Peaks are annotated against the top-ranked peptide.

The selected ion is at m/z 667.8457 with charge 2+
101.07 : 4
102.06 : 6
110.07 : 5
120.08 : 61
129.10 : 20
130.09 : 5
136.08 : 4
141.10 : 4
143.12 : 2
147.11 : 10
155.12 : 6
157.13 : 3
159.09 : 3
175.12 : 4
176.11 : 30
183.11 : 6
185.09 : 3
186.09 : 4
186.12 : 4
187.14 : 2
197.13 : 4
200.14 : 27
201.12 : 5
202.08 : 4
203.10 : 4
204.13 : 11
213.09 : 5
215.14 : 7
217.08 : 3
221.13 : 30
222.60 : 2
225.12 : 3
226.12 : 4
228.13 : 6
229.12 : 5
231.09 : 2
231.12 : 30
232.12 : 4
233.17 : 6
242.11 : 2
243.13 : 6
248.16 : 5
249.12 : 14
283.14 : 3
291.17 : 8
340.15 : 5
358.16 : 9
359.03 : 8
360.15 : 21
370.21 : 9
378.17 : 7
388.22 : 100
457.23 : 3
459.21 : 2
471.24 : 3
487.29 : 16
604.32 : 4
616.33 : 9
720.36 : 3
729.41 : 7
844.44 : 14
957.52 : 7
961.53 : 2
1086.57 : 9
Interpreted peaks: y1 = 147.11, y2 = 204.13, y3 = 291.17, y4 = 388.22, y5 = 487.29, y6 = 616.33, y7 = 729.41, y8 = 844.44, y9 = 957.52, y10 = 1086.57, b2 = 249.12, b3 = 378.17, y1-H2O = 129.10, y1-NH3 = 130.09, y2-H2O = 186.12, y4-H2O = 370.21, b2-H2O = 231.12, b3-H2O = 360.15, a2 = 221.13, int. PS = 185.09, int. VP = 197.13, int. LD-CO = 201.12, int. EL-CO = 215.14, int. EL-H2O = 225.12, int. LD = 229.12, int. PSG = 242.11, int. EL = 243.13, int. ELD-H2O = 340.15, int. ELD = 358.16, int. DLEV = 457.23, int. TELD = 459.21, int. ELDL = 471.24, immonium E = 102.06, immonium F = 120.08
Call: FTELDLEVPSGK, 0.99
Modifications: none | Chemical formula: C60H95N13O21 | Monoisotopic mass: 1333.6765 Da | Precursor mass error: +0.2 ppm | Matched intensity: 73% | Bonds covered: 10 of 11 | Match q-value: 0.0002 | Precursor neutral mass: 1333.677 Da | Order not fixed by the main ion series: F1-T2

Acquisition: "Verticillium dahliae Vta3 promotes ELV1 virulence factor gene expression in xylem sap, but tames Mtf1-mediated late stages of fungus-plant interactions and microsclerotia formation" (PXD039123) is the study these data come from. Biological source: Verticillium dahliae JR2. The proteins were cleaved with trypsin. MS/MS acquired on Q Exactive HF. The software merged each recognised isotope cluster into one peak at charge 1.